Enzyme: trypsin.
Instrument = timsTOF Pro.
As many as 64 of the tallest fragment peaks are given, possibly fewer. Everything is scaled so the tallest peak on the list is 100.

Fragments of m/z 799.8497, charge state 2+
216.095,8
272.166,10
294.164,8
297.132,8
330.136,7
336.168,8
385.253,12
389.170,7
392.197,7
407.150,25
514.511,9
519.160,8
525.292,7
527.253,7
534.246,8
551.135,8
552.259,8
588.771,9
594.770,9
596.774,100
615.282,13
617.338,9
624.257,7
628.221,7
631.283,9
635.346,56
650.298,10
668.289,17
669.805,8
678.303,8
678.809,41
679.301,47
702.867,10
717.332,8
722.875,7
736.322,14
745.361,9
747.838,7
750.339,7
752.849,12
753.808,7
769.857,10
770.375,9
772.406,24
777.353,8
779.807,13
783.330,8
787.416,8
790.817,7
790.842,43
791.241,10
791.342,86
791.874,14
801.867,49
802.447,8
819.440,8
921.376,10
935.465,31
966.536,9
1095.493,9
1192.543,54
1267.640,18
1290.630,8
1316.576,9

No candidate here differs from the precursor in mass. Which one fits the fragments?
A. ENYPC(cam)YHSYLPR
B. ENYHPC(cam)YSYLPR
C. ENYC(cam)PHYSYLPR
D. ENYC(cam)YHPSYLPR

Answer A: ENYPC(cam)YHSYLPR. b and y ion matches: 9 for A, 6 for B, 7 for C and 6 for D.

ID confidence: confident, 99%
Peaks accounted for: 272.166 = y2, 385.253 = y3, 635.346 = y5, 772.406 = y6, 935.465 = y7, 1095.493 = y8, 1192.543 = y9, 596.774 = y9^2, 678.303 = y10^2, 407.150 = b3, 617.338 = y5-H2O, 216.095 = a2, 790.842 = precursor-H2O^2, 791.342 = precursor-NH3^2